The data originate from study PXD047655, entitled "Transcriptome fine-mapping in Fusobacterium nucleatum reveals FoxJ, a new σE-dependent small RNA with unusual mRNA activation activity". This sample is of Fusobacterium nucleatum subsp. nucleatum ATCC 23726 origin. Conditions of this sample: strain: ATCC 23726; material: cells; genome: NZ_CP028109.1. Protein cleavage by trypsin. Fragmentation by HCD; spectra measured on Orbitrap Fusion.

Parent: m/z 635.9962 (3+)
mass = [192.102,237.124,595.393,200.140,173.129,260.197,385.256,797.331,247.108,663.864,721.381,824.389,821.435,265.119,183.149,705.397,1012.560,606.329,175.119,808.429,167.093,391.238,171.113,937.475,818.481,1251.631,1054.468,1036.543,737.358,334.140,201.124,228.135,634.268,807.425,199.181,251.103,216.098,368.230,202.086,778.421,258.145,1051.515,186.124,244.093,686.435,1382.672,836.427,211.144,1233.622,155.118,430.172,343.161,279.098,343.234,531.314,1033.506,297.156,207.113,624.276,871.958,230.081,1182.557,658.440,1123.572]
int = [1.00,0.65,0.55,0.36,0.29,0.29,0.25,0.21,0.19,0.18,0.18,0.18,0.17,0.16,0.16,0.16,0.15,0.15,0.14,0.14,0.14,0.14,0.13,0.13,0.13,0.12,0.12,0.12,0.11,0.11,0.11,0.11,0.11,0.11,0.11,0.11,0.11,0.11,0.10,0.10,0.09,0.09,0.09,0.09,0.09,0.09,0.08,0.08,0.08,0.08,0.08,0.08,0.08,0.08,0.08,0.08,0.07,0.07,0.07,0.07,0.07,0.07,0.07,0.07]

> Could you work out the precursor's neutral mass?
The expression (m/z − 1.00728) × 3 evaluates to 1904.967 Da.

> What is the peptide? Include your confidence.
YTSLDSNLH[Carbamidomethyl]IVSQMLK
Confidence: 90%
Runners-up: none in contention

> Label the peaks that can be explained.
a2	237.12
y2	260.20
b2-H2O	247.11
y11^2	663.86
y12^2	721.38
y14^2	821.44
b2	265.12
y6	705.40
y8	1012.56
y5	606.33
y3	391.24
y7	818.48
b3-H2O	334.14
y15^2	871.96

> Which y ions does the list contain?
y2, y3, y5, y6, y7, y8, y11, y12, y14 and y15.

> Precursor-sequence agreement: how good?
The calculated m/z is 635.9961, so the error is +0.1 ppm.